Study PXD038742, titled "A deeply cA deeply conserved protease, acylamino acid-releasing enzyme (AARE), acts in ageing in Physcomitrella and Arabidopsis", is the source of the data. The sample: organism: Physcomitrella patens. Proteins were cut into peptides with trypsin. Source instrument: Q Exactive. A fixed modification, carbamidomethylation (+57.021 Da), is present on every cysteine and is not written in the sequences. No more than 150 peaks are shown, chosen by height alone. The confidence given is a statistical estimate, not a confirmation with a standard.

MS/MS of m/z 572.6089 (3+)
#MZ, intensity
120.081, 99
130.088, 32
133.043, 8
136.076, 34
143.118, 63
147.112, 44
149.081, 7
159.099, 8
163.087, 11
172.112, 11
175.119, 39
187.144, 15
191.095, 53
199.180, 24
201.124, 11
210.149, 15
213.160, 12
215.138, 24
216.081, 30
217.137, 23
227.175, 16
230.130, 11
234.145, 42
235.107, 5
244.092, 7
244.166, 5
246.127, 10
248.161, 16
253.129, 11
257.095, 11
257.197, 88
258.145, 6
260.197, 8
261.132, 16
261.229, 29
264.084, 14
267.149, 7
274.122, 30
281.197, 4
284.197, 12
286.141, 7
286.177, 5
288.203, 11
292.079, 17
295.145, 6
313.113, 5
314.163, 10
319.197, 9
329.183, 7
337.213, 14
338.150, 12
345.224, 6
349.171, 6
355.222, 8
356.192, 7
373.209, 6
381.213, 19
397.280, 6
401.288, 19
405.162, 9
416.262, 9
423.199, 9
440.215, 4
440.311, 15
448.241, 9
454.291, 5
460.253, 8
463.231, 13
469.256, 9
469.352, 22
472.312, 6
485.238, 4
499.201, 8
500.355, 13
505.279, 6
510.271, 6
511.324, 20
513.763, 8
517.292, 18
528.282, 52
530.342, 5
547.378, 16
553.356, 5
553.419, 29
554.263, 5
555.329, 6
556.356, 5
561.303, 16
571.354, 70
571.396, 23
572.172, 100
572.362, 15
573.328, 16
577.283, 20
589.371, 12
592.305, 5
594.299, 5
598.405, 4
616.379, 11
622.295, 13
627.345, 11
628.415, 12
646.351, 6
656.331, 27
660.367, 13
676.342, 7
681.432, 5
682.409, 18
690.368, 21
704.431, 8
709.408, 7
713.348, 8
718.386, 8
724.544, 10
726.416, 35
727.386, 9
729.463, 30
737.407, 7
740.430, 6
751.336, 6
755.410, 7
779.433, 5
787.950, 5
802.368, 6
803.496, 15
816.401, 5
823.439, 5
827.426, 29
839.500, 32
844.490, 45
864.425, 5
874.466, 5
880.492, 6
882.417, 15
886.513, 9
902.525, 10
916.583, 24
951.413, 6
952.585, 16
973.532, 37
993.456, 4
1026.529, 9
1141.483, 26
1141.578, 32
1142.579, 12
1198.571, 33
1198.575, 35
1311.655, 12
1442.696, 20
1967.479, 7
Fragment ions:
- y(1) +K, 147.112
- y(2) +T, 248.161
- y(3) +A, 319.197
- y(4) +E, 448.241
- y(5) +E, 577.283
- y(6) +I, 690.368
- y(7) +H, 827.426
- y(9) +AQ, 1026.529
- y(9) 2+, 513.763
- y(11) +GD, 1198.571
- y(12) +L, 1311.655
- y(12) 2+, 656.331
- y(13) +M, 1442.696
- b(2) +IC, 274.122
- b(3) +M, 405.162
- y(1)-NH3, 130.088
- a(2), 246.127
- imm(C(cam)), 133.043
Likeliest peptide: ICMLGDAQHIEEATK
Reliability: 0.99
Competing matches: -
Modifications: only the fixed ones
Formula: C71H118N20O25S2
Theoretical neutral mass: 1714.8018 Da
Precursor error: +1.8 ppm
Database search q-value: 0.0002
Order taken from the database: I1-C2, G5-D6, A7-Q8